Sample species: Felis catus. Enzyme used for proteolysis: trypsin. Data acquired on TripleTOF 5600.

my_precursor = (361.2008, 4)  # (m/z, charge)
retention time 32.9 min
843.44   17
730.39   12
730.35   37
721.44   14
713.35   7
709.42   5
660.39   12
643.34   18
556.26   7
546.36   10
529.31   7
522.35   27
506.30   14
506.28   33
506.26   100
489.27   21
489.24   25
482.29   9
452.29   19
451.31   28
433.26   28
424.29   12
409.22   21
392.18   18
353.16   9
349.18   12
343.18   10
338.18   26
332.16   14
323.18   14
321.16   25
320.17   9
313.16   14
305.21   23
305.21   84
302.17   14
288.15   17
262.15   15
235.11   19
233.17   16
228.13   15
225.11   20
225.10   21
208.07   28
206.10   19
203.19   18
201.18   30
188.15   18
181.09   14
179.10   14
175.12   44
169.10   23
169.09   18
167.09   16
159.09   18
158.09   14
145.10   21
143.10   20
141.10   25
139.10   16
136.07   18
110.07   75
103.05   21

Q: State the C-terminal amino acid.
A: R, that is, arginine.

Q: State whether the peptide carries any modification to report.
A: Reportable modification: yes; an iTRAQ 8-plex tag on the N-terminus.

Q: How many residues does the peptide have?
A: The peptide has 9 residues.

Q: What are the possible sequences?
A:
* [+304.2054]-FFLSHPAYR	high, 99%

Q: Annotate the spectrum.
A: immonium H (110.07), immonium Y (136.07), y1 (175.12), cleaved tag (305.21), y2-NH3 (321.16), y2 (338.18), y3-NH3 (392.18), y3 (409.22), a1 (424.29), b1 (452.29), y4-NH3 (489.24), y4 (506.26), y5 (643.34), y6-NH3 (713.35), y6 (730.35), y7 (843.44)